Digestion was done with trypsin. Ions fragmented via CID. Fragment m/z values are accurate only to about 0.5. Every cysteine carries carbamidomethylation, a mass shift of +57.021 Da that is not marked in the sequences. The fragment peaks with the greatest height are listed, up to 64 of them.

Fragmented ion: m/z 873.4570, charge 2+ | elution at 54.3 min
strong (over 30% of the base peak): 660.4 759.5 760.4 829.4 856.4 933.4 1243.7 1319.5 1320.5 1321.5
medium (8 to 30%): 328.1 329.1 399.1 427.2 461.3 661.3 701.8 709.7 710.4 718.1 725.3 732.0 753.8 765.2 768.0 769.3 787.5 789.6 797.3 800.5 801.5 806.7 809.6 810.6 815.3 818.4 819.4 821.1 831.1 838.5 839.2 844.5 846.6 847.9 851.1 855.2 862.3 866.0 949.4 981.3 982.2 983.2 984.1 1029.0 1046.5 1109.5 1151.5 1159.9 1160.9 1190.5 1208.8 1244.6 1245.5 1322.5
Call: VEVVPIQYSNEALER (90%)
Modifications: none | Calculated mass: 1744.8996 Da | Error: -0.1 ppm | Share of listed intensity explained: 21% | Cleavages seen: 6 of 14 | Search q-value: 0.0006 | Order not shown by the fragments: V1-E2, P5-I6, S9-R15
Annotation: 818.4: y7; 981.3: y8; 1109.5: y9; 1319.5: y11; 660.4: y11++; 759.5: y13++; 328.1: b3; 427.2: b4; 399.1: y3-H2O or a4